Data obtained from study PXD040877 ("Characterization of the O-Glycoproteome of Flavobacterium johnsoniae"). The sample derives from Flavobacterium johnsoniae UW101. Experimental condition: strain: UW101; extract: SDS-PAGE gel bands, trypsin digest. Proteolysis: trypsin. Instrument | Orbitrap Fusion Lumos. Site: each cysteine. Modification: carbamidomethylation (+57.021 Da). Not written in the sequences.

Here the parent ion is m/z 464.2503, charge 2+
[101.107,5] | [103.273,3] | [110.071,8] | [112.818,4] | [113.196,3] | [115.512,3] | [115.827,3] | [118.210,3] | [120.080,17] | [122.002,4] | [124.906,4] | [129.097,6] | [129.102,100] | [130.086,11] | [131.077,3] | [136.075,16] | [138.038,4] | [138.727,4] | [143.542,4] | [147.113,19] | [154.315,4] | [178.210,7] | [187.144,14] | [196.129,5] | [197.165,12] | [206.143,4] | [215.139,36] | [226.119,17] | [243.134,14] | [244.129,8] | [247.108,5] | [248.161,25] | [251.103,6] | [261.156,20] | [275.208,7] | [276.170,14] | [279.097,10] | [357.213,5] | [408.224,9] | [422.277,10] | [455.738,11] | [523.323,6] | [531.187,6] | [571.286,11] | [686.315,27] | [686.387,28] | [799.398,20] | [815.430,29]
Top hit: KIDYFNK (high)
Molecular formula: C44H66N10O12
Theoretical neutral mass: 926.4862 Da
Explained intensity: 47%
Backbone bonds with an ion: 6 of 6
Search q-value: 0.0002
Measured neutral mass: 926.486 Da
Order not fixed by the main ion series: none
Fragment ions:
101.107,a1
120.080,immonium F
129.102,y1-H2O
130.086,y1-NH3
136.075,immonium Y
147.113,y1
244.129,y2-NH3
261.156,y2
357.213,b3
408.224,y3
455.738,prec-NH3++
571.286,y4
686.315,y5
799.398,y6
Further peaks fit a co-eluting peptide: IEYTFKK [z=2] - b2 243.134, y2 275.208, y3 422.277, y4 523.323, y5 686.387, y6 815.430